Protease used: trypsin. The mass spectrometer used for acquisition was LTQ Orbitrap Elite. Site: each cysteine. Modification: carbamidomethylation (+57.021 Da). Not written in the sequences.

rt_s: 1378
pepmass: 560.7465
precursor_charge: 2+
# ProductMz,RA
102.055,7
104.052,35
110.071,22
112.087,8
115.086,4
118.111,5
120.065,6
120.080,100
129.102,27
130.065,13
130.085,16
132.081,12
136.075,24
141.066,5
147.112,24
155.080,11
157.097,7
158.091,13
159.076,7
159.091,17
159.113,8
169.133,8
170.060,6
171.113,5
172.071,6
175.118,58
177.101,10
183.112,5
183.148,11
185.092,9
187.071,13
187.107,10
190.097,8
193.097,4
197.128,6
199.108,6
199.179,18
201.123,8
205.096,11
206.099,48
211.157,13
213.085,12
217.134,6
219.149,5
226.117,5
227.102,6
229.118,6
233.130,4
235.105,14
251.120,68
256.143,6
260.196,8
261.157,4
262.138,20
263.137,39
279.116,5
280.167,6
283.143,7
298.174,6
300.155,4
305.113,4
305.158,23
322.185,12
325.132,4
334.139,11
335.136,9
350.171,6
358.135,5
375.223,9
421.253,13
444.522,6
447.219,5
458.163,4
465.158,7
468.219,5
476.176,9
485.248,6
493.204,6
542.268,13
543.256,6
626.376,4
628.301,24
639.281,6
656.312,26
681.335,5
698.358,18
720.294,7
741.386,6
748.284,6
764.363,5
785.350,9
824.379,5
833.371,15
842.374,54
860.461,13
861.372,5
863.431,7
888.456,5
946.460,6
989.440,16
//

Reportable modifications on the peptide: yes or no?
No, none to report.

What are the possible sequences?
MFGENGYFR, secure, 99%

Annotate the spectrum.
imm(E) = 102.055, imm(M) = 104.052, imm(R-NH3) = 112.087, imm(F) = 120.080, imm(Y) = 136.075, y1-NH3 = 158.091, y1 = 175.118, a2 = 251.120, b2 = 279.116, y2-NH3 = 305.158, y2 = 322.185, int. FGE = 334.139, int. NGY = 335.136, int. GENG = 358.135, y3-NH3 = 468.219, y3 = 485.248, y4 = 542.268, y5-NH3 = 639.281, y5 = 656.312, y6 = 785.350, y7 = 842.374, y8 = 989.440

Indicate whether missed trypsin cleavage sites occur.
No.